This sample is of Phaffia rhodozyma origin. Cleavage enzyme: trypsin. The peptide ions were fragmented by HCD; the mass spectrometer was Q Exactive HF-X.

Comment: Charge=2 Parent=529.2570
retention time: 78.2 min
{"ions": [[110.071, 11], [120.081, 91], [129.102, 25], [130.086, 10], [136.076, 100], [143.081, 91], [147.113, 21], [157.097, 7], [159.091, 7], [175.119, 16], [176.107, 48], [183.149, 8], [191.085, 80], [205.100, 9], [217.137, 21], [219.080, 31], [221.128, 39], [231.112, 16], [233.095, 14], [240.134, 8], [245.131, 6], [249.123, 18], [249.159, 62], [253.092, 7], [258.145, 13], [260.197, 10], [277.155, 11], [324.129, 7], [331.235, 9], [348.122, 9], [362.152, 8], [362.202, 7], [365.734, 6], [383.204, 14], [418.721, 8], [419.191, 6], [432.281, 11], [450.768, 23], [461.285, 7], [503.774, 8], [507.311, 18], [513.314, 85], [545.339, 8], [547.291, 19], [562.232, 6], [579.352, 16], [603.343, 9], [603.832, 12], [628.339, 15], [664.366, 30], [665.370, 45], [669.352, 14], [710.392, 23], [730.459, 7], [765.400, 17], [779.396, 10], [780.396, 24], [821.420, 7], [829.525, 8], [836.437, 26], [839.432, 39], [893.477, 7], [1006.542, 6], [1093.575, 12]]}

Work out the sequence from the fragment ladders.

Precursor m/z = 529.2570, charge = 2+, neutral mass = 1056.499 Da.

y series, C-terminal end first, starting from the mass of water plus a proton (19.018):
y1 147.113: +128.095 = K
y2 260.197: +113.084 = L/I
y3 331.235: +71.038 = A
y4 432.281: +101.046 = T
y5 579.352: +147.071 = F
y6 710.392: +131.040 = M
y7 839.432: +129.040 = E
Gap between the last y ion and the whole peptide (MH+): 218.07 = possibly A + M(+15.99), or M + S

b series, reading in from the N-terminus, initial value a proton (1.007):
b2 219.080: +218.073 = possibly A + M(+15.99), or M + S
b3 348.122: +129.042 = E

These steps get as far as [218.073 Da]EMFTALK, leaving the gaps open. Any L could be I.

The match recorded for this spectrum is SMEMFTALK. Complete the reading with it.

- SM: calculated 218.073, observed 218.073
Calculated mass 1056.498 Da; observed 1056.499 Da.

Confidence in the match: firm, 99%
Fragment assignments: 147.113 (y1 +K) | 260.197 (y2 +L) | 331.235 (y3 +A) | 432.281 (y4 +T) | 579.352 (y5 +F) | 710.392 (y6 +M) | 839.432 (y7 +E) | 219.080 (b2 +SM) | 348.122 (b3 +E) | 129.102 (y1-H2O) | 130.086 (y1-NH3) | 821.420 (y7-H2O) | 191.085 (a2) | 120.081 (immonium F)
Looks chimeric with: FTMLSGIAHDPIQR, 3+, precursor 529.28. Ions: 175.119 (y1) | 249.123 (b2) | 513.314 (y4) | 628.339 (y5) | 765.400 (y6) | 836.437 (y7) | 1006.542 (y9) | 1093.575 (y10)